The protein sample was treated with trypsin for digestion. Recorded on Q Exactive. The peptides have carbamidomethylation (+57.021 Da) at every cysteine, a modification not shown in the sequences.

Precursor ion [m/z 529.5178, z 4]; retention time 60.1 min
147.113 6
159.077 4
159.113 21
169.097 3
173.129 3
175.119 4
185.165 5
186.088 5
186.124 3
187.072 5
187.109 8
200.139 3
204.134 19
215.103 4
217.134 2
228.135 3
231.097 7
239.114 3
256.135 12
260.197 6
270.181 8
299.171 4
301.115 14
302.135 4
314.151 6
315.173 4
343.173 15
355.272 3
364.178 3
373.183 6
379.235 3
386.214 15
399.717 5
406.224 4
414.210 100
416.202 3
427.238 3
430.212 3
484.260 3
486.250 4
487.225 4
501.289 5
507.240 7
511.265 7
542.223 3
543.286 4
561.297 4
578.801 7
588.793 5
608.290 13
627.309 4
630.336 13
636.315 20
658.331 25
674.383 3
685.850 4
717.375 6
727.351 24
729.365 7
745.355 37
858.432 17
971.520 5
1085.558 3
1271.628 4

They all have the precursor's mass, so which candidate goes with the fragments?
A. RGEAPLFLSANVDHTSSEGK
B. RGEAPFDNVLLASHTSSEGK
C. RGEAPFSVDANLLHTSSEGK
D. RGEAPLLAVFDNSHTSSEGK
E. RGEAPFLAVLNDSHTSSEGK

RGEAPFSVDANLLHTSSEGK, labeled C. Match counts for b and y ions: 14 for A, 13 for B, 20 for C, 11 for D and 14 for E.

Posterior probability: 99%
Identified fragments: 147.113 is y1, 159.077 is int. GE-CO, 169.097 is int. AP, 186.088 is int. AN, 186.124 is y2-H2O, 187.072 is int. GE, 187.109 is y2-NH3, 200.139 is int. NL-CO, 204.134 is y2, 215.103 is int. VD, 228.135 is int. NL, 239.114 is int. HT, 256.135 is b5^2, 299.171 is int. ANL, 301.115 is int. DAN, 302.135 is int. SVD, 315.173 is a3, 343.173 is b3, 364.178 is b7-H2O^2, 373.183 is b7^2, 386.214 is a4, 414.210 is b4, 507.240 is y5, 511.265 is b5, 543.286 is y10^2, 578.801 is y11^2, 608.290 is y6, 627.309 is y12-H2O^2, 630.336 is a6, 636.315 is y12^2, 658.331 is b6, 685.850 is b13^2, 727.351 is b7-H2O, 729.365 is y14^2, 745.355 is b7, 858.432 is y8, 971.520 is y9, 1085.558 is y10, 1271.628 is y12